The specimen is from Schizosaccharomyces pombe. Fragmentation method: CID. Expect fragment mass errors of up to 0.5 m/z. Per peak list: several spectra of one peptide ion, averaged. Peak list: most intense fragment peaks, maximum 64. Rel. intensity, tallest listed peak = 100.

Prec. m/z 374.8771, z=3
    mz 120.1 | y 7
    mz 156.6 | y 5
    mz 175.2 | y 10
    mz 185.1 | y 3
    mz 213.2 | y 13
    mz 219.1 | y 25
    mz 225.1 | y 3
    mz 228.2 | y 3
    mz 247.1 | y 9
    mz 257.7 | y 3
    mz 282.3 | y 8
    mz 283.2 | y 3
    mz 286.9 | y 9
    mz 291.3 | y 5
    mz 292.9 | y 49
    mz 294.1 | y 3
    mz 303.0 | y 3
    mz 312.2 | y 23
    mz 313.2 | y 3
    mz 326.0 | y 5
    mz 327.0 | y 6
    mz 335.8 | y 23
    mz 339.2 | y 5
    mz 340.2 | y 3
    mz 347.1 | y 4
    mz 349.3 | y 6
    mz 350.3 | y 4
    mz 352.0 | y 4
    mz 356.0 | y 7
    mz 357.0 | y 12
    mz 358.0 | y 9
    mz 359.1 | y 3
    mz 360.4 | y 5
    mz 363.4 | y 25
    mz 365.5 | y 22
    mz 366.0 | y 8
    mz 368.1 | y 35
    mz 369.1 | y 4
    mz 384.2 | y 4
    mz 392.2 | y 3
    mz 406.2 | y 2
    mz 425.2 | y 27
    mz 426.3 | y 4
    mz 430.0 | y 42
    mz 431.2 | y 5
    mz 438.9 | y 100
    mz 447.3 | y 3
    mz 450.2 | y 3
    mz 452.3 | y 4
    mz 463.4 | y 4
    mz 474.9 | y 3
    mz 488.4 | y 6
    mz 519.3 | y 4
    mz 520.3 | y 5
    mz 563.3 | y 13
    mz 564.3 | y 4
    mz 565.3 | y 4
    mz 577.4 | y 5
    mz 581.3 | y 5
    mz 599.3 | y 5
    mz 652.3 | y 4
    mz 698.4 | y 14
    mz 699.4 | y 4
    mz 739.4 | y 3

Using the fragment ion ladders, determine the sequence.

For precursor m/z 374.8771 and charge 3+: neutral mass 1121.609 Da.

y series, reading in from the C-terminus, initial value water plus a proton (19.018):
y1 175.2: +156.2 = R
y2 312.2: +137.0 = H
y3 425.2: +113.0 = L/I
y? 652.3: +227.1 = a gap (could be A + R, or K/Q + V, or L/I + N, in either order)
y? 739.4: +87.1 = S
From: last y ion; to: whole peptide (MH+); difference: 383.2 = a gap that this step does not resolve

b-ion series, N-terminus onward, starting at 1.007 (a proton):
b2 247.1: +246.1 = a gap (could be D + M, or F + V, or M(+15.99) + V, in either order)
b3 384.2: +137.1 = H
b? 599.3: +215.1 = a gap (could be K/Q + S, or N + T, in either order)
b? 698.4: +99.1 = V
The whole peptide (MH+ - H2O) lies 406.2 above the last b ion, matching a gap that this step does not resolve

Given the precursor mass, the b ion at 599.3 and the y ion at 652.3 break bonds that are 128.0 apart: a gap (could be K/Q, or A + G, in either order)

These singly charged ions give only part of the sequence: [gap 246.1]HS[gap 128.0]VLHR. Each L may be isoleucine.

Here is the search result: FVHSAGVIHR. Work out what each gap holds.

FV accounts for the 246.1 gap (calc. 246.137).
AG accounts for the 128.0 gap (calc. 128.059).
Peptide mass: 1121.609 Da (calculated).

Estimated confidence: confident
Fragment ions:
438.9 → y8²⁺
292.9 → y8³⁺
430.0 → y8-H2O²⁺
425.2 → y3
219.1 → a2
312.2 → y2
698.4 → b7
213.2 → y3²⁺
175.2 → y1
247.1 → b2
599.3 → b6
426.3 → y3 M+1
384.2 → b3
699.4 → b7 M+1
652.3 → y6
739.4 → y7